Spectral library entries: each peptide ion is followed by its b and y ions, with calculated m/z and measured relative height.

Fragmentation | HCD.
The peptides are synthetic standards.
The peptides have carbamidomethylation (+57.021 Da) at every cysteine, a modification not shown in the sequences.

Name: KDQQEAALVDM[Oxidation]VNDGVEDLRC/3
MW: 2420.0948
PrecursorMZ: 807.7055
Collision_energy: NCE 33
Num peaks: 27
179.048 48 y1
244.129 7 b2
335.150 23 y2
350.667 6 b6++
372.188 6 b3
386.185 11 b7++
442.727 10 b8++
448.234 100 y3
492.261 3 b9++
500.246 5 b4
549.775 3 b10++
563.261 28 y4
623.293 2 b11++
629.289 14 b5
692.303 53 y5
700.326 24 b6
771.363 64 b7
791.372 11 y6
848.393 79 y7
884.447 64 b8
963.420 42 y8
983.516 31 b9
1077.463 77 y9
1098.543 27 b10
1176.531 20 y10
1245.578 7 b11
1438.594 5 y12

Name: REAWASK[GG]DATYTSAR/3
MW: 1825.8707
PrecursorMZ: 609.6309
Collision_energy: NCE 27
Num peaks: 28
175.119 6 y1
246.156 3 y2
286.151 5 b2
307.656 2 b5++
333.188 13 y3
357.188 13 b3
434.236 46 y4
472.241 9 b7++
529.754 26 b8++
543.267 41 b4
563.778 18 y9++
565.273 13 b9++
597.299 84 y5
607.294 20 y10++
614.305 91 b5
615.797 13 b10++
642.813 4 y11++
697.328 5 b11++
698.347 100 y6
701.337 52 b6
769.384 70 y7
771.371 2 y13++
884.411 93 y8
943.474 7 b7
1058.501 6 b8
1126.549 5 y9
1129.538 3 b9
1213.581 6 y10

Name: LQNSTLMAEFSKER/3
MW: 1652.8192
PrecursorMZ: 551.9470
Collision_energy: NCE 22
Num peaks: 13
242.150 24 b2
356.193 2 b3
499.242 2 y8++
519.289 1 y4
555.784 3 y9++
606.308 5 y10++
649.824 9 y11++
666.357 2 y5
706.846 100 y12++
770.875 15 y13++
795.400 2 y6
866.437 3 y7
997.477 1 y8

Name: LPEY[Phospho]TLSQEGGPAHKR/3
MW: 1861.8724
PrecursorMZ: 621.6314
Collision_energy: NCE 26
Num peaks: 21
175.119 25 y1
211.144 12 b2
304.685 12 y5++
333.196 12 y6++
361.706 25 y7++
426.228 12 y8++
490.257 6 y9++
533.773 12 y10++
608.363 12 y5
640.839 12 y12++
665.384 12 y6
684.264 6 b5
722.406 31 y7
762.354 25 y13++
797.348 19 b6
826.875 75 y14++
844.888 12 b15++
851.448 19 y8
875.401 100 y15++
1012.439 6 b8
1141.481 12 b9

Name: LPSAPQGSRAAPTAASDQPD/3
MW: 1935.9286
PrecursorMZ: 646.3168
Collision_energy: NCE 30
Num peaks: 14
134.045 4 y1
211.144 3 b2
231.098 100 y2
298.176 3 b3
369.213 7 b4
518.780 3 b11++
617.831 3 b13++
653.349 11 b14++
688.868 10 b15++
732.384 3 b16++
789.897 15 b17++
853.926 11 b18++
1036.553 5 b11
1578.787 2 b17